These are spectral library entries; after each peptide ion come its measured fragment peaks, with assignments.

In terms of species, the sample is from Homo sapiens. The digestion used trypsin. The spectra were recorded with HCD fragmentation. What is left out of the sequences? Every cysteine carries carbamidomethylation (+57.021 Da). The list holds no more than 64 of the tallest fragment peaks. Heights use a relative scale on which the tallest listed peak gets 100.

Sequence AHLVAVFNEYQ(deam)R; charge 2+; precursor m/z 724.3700
120.081 14 imm(F)
129.102 14
130.086 6
136.076 14 imm(Y)
147.113 9
155.081 5
158.092 5 y1-NH3
166.061 11
173.128 11
175.119 44 y1
181.108 14 a2
185.164 10 LV-CO internal
187.144 9
192.076 23
199.071 6
201.124 9
209.103 100 b2
213.159 5 LV internal
215.138 6
217.082 6
223.155 6 HL-CO internal
251.150 9 HL internal
253.092 7
304.175 7 b3-H2O
322.187 65 b3
341.181 8
395.192 12
413.203 10
416.222 10
421.256 12 b4
430.739 9
448.230 37
467.226 6 y3
492.291 8 b5
534.263 5
553.283 16
666.360 6
693.850 7
706.854 9
710.309 6 y5
714.855 22
715.356 29
746.416 9
763.422 26
857.372 22 y6
860.474 11
901.465 7
917.492 7
956.448 21 y7
958.488 6
981.481 6
987.519 9
988.521 25
989.544 9
998.505 21
999.507 22
1004.528 8
1027.483 59 y8
1047.493 5
1087.598 11
1108.516 8
1126.550 67 y9
1188.639 5
1239.637 60 y10
Assignment confidence: probable